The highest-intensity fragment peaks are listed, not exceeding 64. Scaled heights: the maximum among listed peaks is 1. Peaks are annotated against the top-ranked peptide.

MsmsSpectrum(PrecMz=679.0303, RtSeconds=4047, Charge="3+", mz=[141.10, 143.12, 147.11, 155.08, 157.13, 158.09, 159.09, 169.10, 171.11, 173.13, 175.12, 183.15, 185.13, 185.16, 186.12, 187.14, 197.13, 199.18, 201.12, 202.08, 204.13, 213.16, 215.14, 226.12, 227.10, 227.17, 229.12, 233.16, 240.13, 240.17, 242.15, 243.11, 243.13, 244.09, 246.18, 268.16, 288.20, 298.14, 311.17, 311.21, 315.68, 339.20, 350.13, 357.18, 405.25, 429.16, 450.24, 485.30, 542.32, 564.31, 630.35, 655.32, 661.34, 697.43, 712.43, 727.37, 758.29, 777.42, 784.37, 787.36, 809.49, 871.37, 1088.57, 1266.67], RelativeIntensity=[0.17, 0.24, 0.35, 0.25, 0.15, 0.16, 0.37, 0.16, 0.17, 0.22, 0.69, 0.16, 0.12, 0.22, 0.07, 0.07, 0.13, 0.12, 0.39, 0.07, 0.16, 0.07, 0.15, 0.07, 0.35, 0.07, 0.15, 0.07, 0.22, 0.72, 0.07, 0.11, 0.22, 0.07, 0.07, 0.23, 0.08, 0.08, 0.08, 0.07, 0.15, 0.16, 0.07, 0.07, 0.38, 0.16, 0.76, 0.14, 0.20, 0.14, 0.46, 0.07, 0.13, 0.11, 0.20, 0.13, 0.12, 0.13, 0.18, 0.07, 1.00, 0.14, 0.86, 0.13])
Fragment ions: y1 +K (147.11), y2 +V (246.18), y5 +PAA (485.30), y6 +G (542.32), y8 +GI (712.43), y9 +P (809.49), y9^2 (405.25), b2 +NS (202.08), b7 (758.29), b8 +L (871.37), internal GPA (226.12), internal PAA (240.13), internal AAV (242.15), internal IPG (268.16), internal IGPA (339.20), internal PTDD (429.16)
Best hit: NSQPTDDLLEIPGIGPAAVK
Posterior probability: 90%
PTMs: none; Chemical formula: C89H147N23O31; Matched intensity: 27%; Cleavages seen: 9 of 19; From protein: Uncharacterized protein (PTTT1_LOCUS230, A0A8J9RYJ4); Protein positions: 6-25; Observed mass: 2034.069 Da; Residues the ladder does not order: N1-S2, Q3-D7, L9-I11, G13-I14, P16-A18

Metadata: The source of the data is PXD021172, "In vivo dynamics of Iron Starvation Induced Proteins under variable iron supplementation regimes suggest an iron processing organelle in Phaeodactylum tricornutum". Organism(s): Phaeodactylum tricornutum. Experimental condition: material: cells. Digestion of the proteins employed trypsin. Run on Q Exactive Plus.